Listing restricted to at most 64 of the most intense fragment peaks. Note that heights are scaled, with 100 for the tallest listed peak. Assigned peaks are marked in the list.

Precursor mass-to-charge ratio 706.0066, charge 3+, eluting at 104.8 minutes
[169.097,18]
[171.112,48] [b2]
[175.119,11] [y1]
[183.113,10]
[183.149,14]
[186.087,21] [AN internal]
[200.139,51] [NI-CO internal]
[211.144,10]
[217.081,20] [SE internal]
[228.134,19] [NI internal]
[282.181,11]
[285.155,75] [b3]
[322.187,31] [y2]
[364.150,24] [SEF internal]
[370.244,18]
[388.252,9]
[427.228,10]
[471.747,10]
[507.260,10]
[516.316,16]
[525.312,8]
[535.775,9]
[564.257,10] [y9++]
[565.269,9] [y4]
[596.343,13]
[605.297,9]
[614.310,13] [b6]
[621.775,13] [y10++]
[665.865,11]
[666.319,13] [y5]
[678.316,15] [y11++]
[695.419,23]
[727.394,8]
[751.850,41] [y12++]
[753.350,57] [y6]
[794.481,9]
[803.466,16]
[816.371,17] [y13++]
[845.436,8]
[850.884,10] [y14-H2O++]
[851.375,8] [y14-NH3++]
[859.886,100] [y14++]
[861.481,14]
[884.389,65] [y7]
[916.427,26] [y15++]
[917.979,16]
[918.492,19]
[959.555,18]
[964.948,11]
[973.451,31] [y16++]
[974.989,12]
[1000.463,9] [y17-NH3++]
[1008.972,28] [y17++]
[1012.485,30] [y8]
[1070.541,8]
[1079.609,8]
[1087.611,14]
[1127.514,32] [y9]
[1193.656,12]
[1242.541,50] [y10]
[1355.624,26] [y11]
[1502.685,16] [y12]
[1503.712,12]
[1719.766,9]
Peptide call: VANISEFLDDKMSTNEFR
Confidence in the match: almost certain, 99%
Chemical formula: C91H142N24O32S
Error: +1.7 ppm
Share of listed intensity explained: 70%
Backbone bonds with an ion: 16 of 17
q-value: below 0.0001
Taxon: Bacillus atrophaeus
Order not shown by the fragments: N15-E16

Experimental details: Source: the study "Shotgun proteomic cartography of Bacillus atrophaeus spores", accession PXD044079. Sampled organism(s): Bacillus atrophaeus ATCC 9372. The sample: strain: ATCC 9372; material: spores; extract: SDS-PAGE single band, trypsin digest. Enzyme used for proteolysis: trypsin. Source instrument: Q Exactive HF.